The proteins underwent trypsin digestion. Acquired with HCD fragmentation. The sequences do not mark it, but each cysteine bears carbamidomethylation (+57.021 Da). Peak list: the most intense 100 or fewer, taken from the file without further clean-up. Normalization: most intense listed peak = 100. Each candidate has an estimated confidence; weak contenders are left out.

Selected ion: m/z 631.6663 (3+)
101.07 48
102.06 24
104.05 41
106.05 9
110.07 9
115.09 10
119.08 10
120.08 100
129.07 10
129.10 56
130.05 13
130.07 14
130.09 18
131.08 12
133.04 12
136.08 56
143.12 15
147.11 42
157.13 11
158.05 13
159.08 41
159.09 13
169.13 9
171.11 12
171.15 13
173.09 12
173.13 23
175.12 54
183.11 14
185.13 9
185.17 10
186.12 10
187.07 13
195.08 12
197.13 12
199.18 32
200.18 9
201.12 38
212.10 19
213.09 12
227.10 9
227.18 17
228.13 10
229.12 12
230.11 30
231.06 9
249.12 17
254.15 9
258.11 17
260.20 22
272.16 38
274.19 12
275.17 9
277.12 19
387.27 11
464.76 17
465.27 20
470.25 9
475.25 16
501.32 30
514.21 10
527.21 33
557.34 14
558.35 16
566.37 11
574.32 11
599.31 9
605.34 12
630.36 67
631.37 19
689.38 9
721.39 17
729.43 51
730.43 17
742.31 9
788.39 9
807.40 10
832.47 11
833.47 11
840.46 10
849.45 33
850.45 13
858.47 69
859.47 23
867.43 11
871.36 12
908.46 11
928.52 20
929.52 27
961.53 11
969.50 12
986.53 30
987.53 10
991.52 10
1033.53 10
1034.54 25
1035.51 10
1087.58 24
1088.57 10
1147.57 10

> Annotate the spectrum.
101.07 = imm Q; 102.06 = imm E; 120.08 = imm F; 131.08 = a_2; 159.08 = b_2; 175.12 = y_1; 254.15 = b_3-H2O; 272.16 = b_3; 274.19 = y_2; 387.27 = y_3; 501.32 = y_4; 599.31 = y_10-H2O(2+); 729.43 = y_6; 730.43 = y_6 isotope; 788.39 = b_8-H2O; 840.46 = y_7-H2O; 858.47 = y_7; 859.47 = y_7 isotope; 969.50 = y_8-NH3; 986.53 = y_8; 987.53 = y_8 isotope; 1035.51 = b_10; 1087.58 = y_9

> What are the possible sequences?
TGLFSATQTQEVENLVR
Estimated confidence: very high
Not ruled out: n/a

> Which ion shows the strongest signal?
The ion at m/z 120.08 is imm F, corresponding to the immonium ion of phenylalanine.